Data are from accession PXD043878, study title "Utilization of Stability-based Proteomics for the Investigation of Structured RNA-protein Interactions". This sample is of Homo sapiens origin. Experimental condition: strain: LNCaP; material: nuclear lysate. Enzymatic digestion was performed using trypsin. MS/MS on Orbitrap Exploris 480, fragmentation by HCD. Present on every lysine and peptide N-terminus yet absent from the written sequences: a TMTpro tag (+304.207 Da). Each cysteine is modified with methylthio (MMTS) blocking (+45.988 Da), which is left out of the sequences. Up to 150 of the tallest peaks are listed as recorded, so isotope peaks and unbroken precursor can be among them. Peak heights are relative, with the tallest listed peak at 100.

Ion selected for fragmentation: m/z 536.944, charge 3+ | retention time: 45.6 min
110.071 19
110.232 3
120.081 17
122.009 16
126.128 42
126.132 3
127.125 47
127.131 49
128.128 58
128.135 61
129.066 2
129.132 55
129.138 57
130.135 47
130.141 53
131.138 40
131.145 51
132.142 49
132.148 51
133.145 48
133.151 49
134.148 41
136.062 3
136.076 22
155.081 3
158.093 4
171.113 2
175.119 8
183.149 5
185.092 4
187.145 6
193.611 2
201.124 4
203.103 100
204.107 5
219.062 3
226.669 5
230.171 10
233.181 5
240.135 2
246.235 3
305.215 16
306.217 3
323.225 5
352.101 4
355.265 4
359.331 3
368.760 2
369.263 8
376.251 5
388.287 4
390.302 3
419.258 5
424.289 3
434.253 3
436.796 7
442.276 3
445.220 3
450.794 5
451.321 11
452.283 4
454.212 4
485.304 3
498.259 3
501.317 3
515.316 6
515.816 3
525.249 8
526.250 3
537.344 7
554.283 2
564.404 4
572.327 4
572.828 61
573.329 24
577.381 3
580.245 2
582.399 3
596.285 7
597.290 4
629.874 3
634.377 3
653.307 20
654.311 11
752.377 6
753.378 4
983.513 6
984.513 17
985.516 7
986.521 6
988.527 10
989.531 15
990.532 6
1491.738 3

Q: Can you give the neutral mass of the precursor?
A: 1607.810 Da. Working: subtract the proton mass 1.00728 from the m/z, then multiply by 3.

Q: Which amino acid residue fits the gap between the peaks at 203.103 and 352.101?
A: That is a gap of 148.998, so it matches cysteine (C) with methylthio (MMTS) blocking (residue mass 148.997).

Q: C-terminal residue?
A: Serine (S)

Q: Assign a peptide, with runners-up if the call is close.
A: KYEDICPS (prob. 99%)

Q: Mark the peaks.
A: 203.103 y2, 572.828 b4++, 128.135 reporter, 128.128 reporter, 129.138 reporter, 129.132 reporter, 130.141 reporter, 131.145 reporter, 132.148 reporter, 132.142 reporter, 127.131 reporter, 133.151 reporter, 133.145 reporter, 127.125 reporter, 130.135 reporter, 126.128 reporter, 134.148 reporter, 131.138 reporter, 573.329 b4++ M+1, 136.076 imm Y, 305.215 tag ion, 369.263 b1++, 515.316 b3++, 204.107 y2 M+1, 450.794 b2++, 185.092 y2-H2O, 352.101 y3, 306.217 tag ion M+1, 442.276 b2-NH3++, 126.132 reporter, 515.816 b3++ M+1

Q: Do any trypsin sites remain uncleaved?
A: Number missed: 1, directly after K1.

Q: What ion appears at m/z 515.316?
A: m/z 515.316 is b3++: the first 3 residues (KYE), charge 2+.